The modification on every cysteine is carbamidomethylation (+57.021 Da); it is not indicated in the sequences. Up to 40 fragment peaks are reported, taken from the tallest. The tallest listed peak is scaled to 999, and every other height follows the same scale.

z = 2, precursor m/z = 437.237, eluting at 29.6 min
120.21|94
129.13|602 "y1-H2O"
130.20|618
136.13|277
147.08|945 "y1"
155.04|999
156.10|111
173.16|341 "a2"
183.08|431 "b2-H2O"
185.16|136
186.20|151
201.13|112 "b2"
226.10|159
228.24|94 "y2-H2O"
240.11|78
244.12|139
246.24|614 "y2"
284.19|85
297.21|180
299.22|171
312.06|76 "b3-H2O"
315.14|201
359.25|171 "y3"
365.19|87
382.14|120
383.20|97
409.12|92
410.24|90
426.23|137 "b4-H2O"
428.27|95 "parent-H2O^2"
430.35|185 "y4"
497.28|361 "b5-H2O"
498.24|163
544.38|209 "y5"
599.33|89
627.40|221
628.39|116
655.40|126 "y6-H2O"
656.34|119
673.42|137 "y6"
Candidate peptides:
1. EAENALVK (99%)
PTMs: none; Explained intensity: 50%; Cleavages seen: 6 of 7; Source protein: Serine hydroxymethyltransferase (glyA, A0A444W036)

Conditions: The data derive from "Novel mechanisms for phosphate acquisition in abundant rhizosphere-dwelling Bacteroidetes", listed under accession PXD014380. Derived from Flavobacterium sp. 316. The study asks how rhizosphere Flavobacterium acquire phosphorus. The model strain Flavobacterium johnsoniae DSM2064 was grown in triplicate cultures in minimal medium with replete or deplete phosphate, and proteins were analysed by label-free shotgun proteomics. Protein cleavage by trypsin. The experiment used Orbitrap Fusion ETD as its mass spectrometer. MS2 resolution: low (0.5 m/z tolerance).